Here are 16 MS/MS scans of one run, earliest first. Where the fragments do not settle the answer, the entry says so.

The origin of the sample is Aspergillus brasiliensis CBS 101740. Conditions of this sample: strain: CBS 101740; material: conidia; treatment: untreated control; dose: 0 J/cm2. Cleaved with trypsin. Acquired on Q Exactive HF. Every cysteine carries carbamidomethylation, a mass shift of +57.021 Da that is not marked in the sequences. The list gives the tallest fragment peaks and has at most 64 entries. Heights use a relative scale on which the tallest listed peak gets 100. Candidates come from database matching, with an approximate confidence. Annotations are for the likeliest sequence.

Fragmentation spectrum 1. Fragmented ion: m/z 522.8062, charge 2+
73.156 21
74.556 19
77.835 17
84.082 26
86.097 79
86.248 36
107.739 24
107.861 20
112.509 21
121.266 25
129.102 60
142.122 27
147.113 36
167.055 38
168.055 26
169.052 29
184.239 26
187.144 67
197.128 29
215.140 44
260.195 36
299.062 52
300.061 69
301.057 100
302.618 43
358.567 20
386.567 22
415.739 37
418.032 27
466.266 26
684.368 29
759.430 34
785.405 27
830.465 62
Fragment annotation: y1+ +K at 147.11 | y2+ +I at 260.20 | y7+ at 759.43 | y8+ +A at 830.47 | y8++ at 415.74 | y9++ +T at 466.27 | b2+ +LT at 215.14 | b8+ at 785.41 | y1-H2O+ at 129.10 | b2-H2O+ at 197.13 | a2+ at 187.14 | immonium K-NH3 at 84.08 | immonium L/I at 86.10
Possible peptides:
1) LTAGGQKEIK, confident, 99%
PTMs: none | Calculated monoisotopic mass: 1043.5975 Da | Precursor mass error: +0.3 ppm | Protein match: Peptidase M3A/M3B catalytic domain-containing protein (ASPBRDRAFT_54188, A0A1L9UL03)

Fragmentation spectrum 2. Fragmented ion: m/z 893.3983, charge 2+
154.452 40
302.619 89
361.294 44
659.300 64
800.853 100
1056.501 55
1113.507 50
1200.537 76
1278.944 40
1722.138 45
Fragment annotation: y8+ at 659.30 | y12+ at 1056.50 | y13+ +G at 1113.51 | y14+ +S at 1200.54 | y18++ at 800.85
Possible peptides:
1) GGAPTSDSGPGDKPAATGGDA, fairly confident, 90%
PTMs: none | Calculated monoisotopic mass: 1784.7813 Da | Precursor mass error: +0.4 ppm | Protein match: Uncharacterized protein (ASPBRDRAFT_256920, A0A1L9V2R8)

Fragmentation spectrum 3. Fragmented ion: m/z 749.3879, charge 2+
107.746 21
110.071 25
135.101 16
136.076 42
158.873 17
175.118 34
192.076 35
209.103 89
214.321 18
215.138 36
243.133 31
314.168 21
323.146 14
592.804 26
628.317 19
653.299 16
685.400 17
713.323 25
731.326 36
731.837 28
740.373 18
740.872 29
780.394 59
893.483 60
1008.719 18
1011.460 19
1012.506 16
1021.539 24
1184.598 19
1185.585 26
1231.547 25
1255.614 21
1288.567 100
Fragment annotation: y1+ +R at 175.12 | y6+ at 780.39 | y7+ +I at 893.48 | y8+ +Q at 1021.54 | y9+ +Y at 1184.60 | y9++ at 592.80 | y10++ +A at 628.32 | b2+ +EL at 243.13 | b3+ +A at 314.17 | a2+ at 215.14 | p-H2O++ at 740.37 | p-NH3++ at 740.87 | immonium Y at 136.08
Possible peptides:
1) ELAYQIKNEYAR, confident, 99%
PTMs: none | Calculated monoisotopic mass: 1496.7623 Da | Precursor mass error: -0.7 ppm | Protein match: ATP-dependent RNA helicase SUB2 (ASPBRDRAFT_129965, A0A1L9UE91)

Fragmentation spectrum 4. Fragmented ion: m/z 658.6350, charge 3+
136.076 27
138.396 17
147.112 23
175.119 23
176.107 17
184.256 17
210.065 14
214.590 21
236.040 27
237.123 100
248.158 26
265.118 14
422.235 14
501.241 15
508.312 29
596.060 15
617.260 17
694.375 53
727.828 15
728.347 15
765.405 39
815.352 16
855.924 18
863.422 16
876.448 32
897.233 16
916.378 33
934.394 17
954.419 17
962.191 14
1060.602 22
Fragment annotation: y1+ +K at 147.11 | y2+ +T at 248.16 | y4+ +FL at 508.31 | y6+ +AD at 694.38 | y7+ +A at 765.41 | b2+ +TY at 265.12 | b6+ at 617.26 | b9+ +SET at 934.39 | y8-NH3+ at 876.45 | b9-H2O+ at 916.38 | a2+ at 237.12 | immonium Y at 136.08
Possible peptides:
1) TYGAHSSETM[Oxidation]QAADFLTK, fairly confident, 90%
PTMs: oxidation on M10 | Calculated monoisotopic mass: 1972.8837 Da | Precursor mass error: -0.2 ppm | Protein match: Nephrocystin 3-like N-terminal domain-containing protein (ASPBRDRAFT_162737, A0A1L9U5M6)

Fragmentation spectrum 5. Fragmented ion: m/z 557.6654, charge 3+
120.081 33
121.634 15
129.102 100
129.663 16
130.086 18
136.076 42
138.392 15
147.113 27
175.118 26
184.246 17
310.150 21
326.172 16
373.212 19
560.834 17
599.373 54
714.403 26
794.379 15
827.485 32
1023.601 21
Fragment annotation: y1+ +K at 147.11 | y5+ at 599.37 | y6+ +D at 714.40 | y7+ +I at 827.49 | y9+ +PV at 1023.60 | y10++ +P at 560.83 | y1-H2O+ at 129.10 | y1-NH3+ at 130.09 | internal AHT at 310.15 | internal IDP at 326.17
Possible peptides:
1) KIAHTPPVIDPILEK, fairly confident, 90%
PTMs: none | Calculated monoisotopic mass: 1669.9767 Da | Precursor mass error: -1.4 ppm | Protein match: Dienelactone hydrolase domain-containing protein (ASPBRDRAFT_135409, A0A1L9U7C7)

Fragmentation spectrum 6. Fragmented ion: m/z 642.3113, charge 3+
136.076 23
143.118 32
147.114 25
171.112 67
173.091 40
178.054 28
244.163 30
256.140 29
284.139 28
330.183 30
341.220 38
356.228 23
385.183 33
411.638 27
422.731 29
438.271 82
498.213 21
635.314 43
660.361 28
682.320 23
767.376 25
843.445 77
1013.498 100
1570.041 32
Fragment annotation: y1+ +K at 147.11 | y6++ at 330.18 | y8+ +PS at 843.45 | y12++ at 635.31 | a2+ at 173.09 | internal PWTAPE at 682.32
Possible peptides:
1) AEPWTAPEEAPSPMAGRK, tentative, 60%
2) other, tentative, 40%

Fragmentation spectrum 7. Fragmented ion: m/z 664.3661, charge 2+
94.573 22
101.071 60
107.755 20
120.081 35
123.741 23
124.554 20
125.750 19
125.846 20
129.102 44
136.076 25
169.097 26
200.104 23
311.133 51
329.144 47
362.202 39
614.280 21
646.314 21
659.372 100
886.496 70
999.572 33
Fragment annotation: y3+ +TNK at 362.20 | y6+ +PTV at 659.37 | y9+ +GGI at 886.50 | y10+ +L at 999.57 | b3+ +EAQ at 329.14 | y1-H2O+ at 129.10 | b3-H2O+ at 311.13 | internal AQ at 200.10 | immonium Q at 101.07
Possible peptides:
1) EAQLGGIPTVTNK, fairly confident, 90%
PTMs: none | Calculated monoisotopic mass: 1326.7143 Da | Precursor mass error: +2.5 ppm | Protein match: Nuclear pore protein (ASPBRDRAFT_35918, A0A1L9UYV9)

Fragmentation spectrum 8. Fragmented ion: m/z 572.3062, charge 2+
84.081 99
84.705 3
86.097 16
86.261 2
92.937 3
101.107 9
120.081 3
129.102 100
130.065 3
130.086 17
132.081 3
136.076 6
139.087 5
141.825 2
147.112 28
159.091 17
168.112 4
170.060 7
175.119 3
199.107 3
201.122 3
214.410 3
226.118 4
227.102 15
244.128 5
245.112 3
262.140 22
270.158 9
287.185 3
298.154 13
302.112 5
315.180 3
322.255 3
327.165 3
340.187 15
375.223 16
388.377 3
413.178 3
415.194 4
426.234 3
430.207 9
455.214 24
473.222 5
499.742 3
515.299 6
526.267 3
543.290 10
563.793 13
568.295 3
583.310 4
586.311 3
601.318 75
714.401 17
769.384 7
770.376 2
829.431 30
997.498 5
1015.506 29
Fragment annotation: y1+ +K at 147.11 | y2+ +D at 262.14 | y3+ +L at 375.22 | y5+ +PE at 601.32 | y6+ +I at 714.40 | y7+ +D at 829.43 | y8+ +W at 1015.51 | b2+ +KW at 315.18 | b3+ +D at 430.21 | b4+ +I at 543.29 | b6+ +PE at 769.38 | b8+ +LD at 997.50 | y1-H2O+ at 129.10 | y1-NH3+ at 130.09 | y2-H2O+ at 244.13 | y2-NH3+ at 245.11 | y5-H2O+ at 583.31 | y8-NH3++ at 499.74 | b2-NH3+ at 298.15 | b3-NH3+ at 413.18 | b4-NH3+ at 526.27 | a1+ at 101.11 | a2+ at 287.19 | a4+ at 515.30 | p-NH3++ at 563.79 | internal PE-CO at 199.11 | internal PE at 227.10 | internal WD at 302.11 | internal IPE at 340.19 | internal WDI at 415.19 | internal DIPE at 455.21 | immonium K-NH3 at 84.08 | immonium L/I at 86.10 | immonium W at 159.09
Possible peptides:
1) KWDIPELDK, confident, 99%
PTMs: none | Calculated monoisotopic mass: 1142.5972 Da | Precursor mass error: +0.6 ppm | Protein match: Phosphatidylserine decarboxylase (ASPBRDRAFT_49221, A0A1L9U396)

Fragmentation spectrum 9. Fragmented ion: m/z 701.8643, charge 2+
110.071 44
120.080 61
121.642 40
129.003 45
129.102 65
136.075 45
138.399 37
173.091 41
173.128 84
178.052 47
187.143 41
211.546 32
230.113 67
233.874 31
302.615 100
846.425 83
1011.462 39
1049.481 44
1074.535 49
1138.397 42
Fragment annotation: y7+ at 846.43 | y9+ +DL at 1074.54 | b2+ +TA at 173.09 | b3+ +G at 230.11
Possible peptides:
1) TAGVDLTLDDVQR, fairly confident, 90%
PTMs: none | Calculated monoisotopic mass: 1401.7100 Da | Precursor mass error: +2.9 ppm | Protein match: dihydroxy-acid dehydratase (ASPBRDRAFT_44784, A0A1L9UFY6)

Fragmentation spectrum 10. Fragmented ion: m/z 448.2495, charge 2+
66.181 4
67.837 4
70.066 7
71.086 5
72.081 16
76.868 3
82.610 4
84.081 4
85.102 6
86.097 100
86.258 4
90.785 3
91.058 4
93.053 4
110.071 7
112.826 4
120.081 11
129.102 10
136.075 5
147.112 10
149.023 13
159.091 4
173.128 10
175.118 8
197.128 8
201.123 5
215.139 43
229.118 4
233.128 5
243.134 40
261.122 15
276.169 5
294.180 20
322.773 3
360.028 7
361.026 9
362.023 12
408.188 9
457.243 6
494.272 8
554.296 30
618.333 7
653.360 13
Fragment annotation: y1+ +K at 147.11 | y2+ +F at 294.18 | y3+ +Y at 457.24 | y4+ +P at 554.30 | y5+ +V at 653.36 | b2+ +LE at 243.13 | y1-H2O+ at 129.10 | y2-H2O+ at 276.17 | a2+ at 215.14 | internal VP at 197.13 | internal EV-CO at 201.12 | internal EV at 229.12 | internal PY-CO at 233.13 | internal PY at 261.12 | internal PYF at 408.19 | immonium P at 70.07 | immonium V at 72.08 | immonium K-NH3 at 84.08 | immonium L/I at 86.10 | immonium F at 120.08 | immonium Y at 136.08
Possible peptides:
1) LEVPYFK, confident, 99%
PTMs: none | Calculated monoisotopic mass: 894.4851 Da | Precursor mass error: -0.7 ppm | Protein match: 26S proteasome regulatory subunit RPN2 (ASPBRDRAFT_605661, A0A1L9UHK3)

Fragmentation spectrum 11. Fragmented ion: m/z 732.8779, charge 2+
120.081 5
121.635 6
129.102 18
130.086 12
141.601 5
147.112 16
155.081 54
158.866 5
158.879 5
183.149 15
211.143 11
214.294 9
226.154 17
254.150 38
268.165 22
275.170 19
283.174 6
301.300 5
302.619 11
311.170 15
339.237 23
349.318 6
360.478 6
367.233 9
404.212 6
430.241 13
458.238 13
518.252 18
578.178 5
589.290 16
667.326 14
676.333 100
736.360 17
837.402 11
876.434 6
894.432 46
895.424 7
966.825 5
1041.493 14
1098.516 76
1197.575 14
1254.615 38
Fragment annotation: y1+ +K at 147.11 | y3+ +GA at 275.17 | y4+ +E at 404.21 | y5+ +N at 518.25 | y6+ +A at 589.29 | y7+ +F at 736.36 | y8+ +T at 837.40 | y9+ +G at 894.43 | y10+ +F at 1041.49 | y11+ +G at 1098.52 | y12+ +V at 1197.58 | y13+ +G at 1254.62 | y14++ +P at 676.33 | b2+ +IP at 211.14 | b3+ +G at 268.17 | b4+ +V at 367.23 | y1-H2O+ at 129.10 | y1-NH3+ at 130.09 | y14-H2O++ at 667.33 | a2+ at 183.15 | a4+ at 339.24 | internal PG at 155.08 | internal PGV at 254.15 | internal PGVG at 311.17 | internal PGVGF at 458.24 | immonium F at 120.08
Possible peptides:
1) IPGVGFGTFANEGAK, confident, 99%
PTMs: none | Calculated monoisotopic mass: 1463.7409 Da | Precursor mass error: +0.3 ppm | Protein match: D-xylose reductase [NAD(P)H] (ASPBRDRAFT_40027, A0A1L9USV6)

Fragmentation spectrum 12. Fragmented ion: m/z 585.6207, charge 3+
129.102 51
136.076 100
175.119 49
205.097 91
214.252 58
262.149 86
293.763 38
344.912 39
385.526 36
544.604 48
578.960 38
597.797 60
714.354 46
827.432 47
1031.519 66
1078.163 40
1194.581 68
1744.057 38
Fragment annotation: y1+ +R at 175.12 | y2+ +S at 262.15 | y6+ at 714.35 | y7+ +L at 827.43 | y9+ +GF at 1031.52 | y10+ +Y at 1194.58 | y10++ at 597.80 | b2+ +FG at 205.10 | immonium Y at 136.08
Possible peptides:
1) FGEAGVYGFLSHLDSR, fairly confident, 90%
PTMs: none | Calculated monoisotopic mass: 1753.8424 Da | Precursor mass error: -1.2 ppm | Protein match: Stress response protein Rds1 (ASPBRDRAFT_237071, A0A1L9V084)

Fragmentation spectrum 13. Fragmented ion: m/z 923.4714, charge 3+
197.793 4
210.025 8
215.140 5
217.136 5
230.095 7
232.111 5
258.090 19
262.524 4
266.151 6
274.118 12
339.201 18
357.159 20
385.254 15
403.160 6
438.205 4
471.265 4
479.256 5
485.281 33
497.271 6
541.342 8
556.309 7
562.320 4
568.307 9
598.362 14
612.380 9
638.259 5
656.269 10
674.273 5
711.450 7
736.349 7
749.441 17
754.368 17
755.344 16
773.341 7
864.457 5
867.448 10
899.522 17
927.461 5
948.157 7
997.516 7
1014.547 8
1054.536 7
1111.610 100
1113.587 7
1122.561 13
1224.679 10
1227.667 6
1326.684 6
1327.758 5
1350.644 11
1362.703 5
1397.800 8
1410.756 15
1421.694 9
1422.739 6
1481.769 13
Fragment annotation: y5+ at 485.28 | y6+ +L at 598.36 | y7+ +L at 711.45 | y9+ +ST at 899.52 | y10+ +D at 1014.55 | y11+ +P at 1111.61 | y11++ at 556.31 | y12+ +L at 1224.68 | y14+ +GE at 1410.76 | y15+ +A at 1481.77 | b2+ +SW at 274.12 | b3+ +E at 403.16 | y10-NH3+ at 997.52 | b6-H2O+ at 674.27 | b7-H2O+ at 773.34 | internal TL at 215.14 | internal PIQ at 339.20 | internal PIQSA at 497.27 | internal PIQSAA at 568.31
Possible peptides:
1) SWESTTVPIQSAAGELPDSTLLPAAAR, fairly confident, 90%
PTMs: none | Calculated monoisotopic mass: 2767.4028 Da | Precursor mass error: -3.8 ppm | Protein match: Sphingolipid long chain base-responsive protein LSP1 (ASPBRDRAFT_25232, A0A1L9V0Y8)

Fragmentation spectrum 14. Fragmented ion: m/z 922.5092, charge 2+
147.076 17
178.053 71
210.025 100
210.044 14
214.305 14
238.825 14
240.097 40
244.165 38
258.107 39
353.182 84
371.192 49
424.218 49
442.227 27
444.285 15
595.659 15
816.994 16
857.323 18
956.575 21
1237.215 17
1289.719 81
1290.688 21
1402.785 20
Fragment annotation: y2+ +PK at 244.17 | y4+ +TV at 444.29 | y9+ at 956.58 | y12+ +GEF at 1289.72 | y13+ +I at 1402.79 | b2+ +EQ at 258.11 | b3+ +L at 371.19 | b4+ +A at 442.23 | b2-H2O+ at 240.10 | b3-H2O+ at 353.18 | b4-H2O+ at 424.22
Possible peptides:
1) EQLAIGEFAQSLLTVPK, fairly confident, 90%
PTMs: none | Calculated monoisotopic mass: 1843.0091 Da | Precursor mass error: -2.9 ppm | Protein match: T-complex protein 1 subunit alpha (ASPBRDRAFT_200508, A0A1L9U5E9)

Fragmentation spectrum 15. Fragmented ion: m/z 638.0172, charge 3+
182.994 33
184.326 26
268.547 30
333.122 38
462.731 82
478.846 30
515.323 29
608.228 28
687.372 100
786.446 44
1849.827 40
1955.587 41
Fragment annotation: y5+ at 515.32 | y7+ +GD at 687.37 | y8+ +V at 786.45 | b3+ +M[Oxidation]NA at 333.12
Possible peptides:
1) M[Oxidation]NAIAPNLTALVGDLVGAR, tentative, 60%
2) other, tentative, 40%

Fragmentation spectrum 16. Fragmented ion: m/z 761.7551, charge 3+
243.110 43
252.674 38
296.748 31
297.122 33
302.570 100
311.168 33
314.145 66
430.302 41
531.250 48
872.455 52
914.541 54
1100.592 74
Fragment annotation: y4+ at 430.30 | y8+ at 914.54 | y10+ +DA at 1100.59 | internal NGA at 243.11
Possible peptides:
1) ALNGAPGYVNLLDALNAWALVK, tentative, 60%
2) other, tentative, 40%